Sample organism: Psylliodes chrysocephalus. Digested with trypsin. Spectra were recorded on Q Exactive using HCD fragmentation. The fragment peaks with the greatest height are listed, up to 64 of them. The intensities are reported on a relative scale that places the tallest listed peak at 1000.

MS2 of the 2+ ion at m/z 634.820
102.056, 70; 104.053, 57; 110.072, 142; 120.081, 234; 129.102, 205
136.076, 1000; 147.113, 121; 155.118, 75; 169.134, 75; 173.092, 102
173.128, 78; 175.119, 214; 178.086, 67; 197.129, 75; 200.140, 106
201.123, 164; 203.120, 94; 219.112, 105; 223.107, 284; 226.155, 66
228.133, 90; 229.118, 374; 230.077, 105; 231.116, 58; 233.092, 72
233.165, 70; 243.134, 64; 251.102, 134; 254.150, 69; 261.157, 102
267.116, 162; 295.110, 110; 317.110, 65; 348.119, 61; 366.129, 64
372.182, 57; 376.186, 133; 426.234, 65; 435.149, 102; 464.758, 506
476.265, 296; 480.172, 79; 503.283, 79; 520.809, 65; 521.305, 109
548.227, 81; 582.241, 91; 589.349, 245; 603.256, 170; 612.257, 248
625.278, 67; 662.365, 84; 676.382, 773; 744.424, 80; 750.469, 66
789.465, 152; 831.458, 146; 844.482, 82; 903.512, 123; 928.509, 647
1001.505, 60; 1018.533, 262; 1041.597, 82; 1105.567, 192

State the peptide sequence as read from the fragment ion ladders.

In neutral form, the 2+ precursor at m/z 634.820 has a mass of 1267.625 Da.

y series | from C-terminus | start H2O + H+ (19.018):
y1 175.119: +156.101 = R
y? 476.265: +301.146 = an unresolved gap
y? 589.349: +113.084 = L/I
y? 676.382: +87.033 = S
y? 789.465: +113.083 = L/I
y? 903.512: +114.047 = N
y? 1018.533: +115.021 = D
y? 1105.567: +87.034 = S
Gap between the last y ion and the whole peptide (MH+): 163.07 = Y

From the N-terminus, the b series, with one proton (1.007) as its origin:
b2 251.102: +250.095 = possibly S + Y
b3 366.129: +115.027 = D
b4 480.172: +114.043 = N

Together the steps give YSDNLSL[gap 301.146]R, with each open stretch written as its mass. L stands for leucine or isoleucine, which have the same mass.

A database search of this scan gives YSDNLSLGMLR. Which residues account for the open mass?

301.146 = GML (calculated 301.146)
The whole peptide comes to 1267.623 Da, against 1267.625 measured.

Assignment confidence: 0.99
Annotated peaks: 175.119 (y(1)), 476.265 (y(4)), 589.349 (y(5)), 676.382 (y(6)), 789.465 (y(7)), 903.512 (y(8)), 1018.533 (y(9)), 1105.567 (y(10)), 251.102 (b(2)), 366.129 (b(3)), 480.172 (b(4)), 1001.505 (y(9)-17), 233.092 (b(2)-18), 348.119 (b(3)-18), 223.107 (a(2)), 173.128 (LS-28 internal), 200.140 (NL-28 internal), 201.123 (LS internal), 228.133 (NL internal), 230.077 (DN internal), 317.110 (SDN internal), 104.053 (Imm-M), 136.076 (Imm-Y)
Probably mixed in: IDIPSGAILENK, 2+, precursor 635.36. Ions: 147.113 (y(1)), 229.118 (b(2)), 261.157 (y(2)), 503.283 (y(4)), 744.424 (y(7)), 831.458 (y(8)), 928.509 (y(9)), 1041.597 (y(10))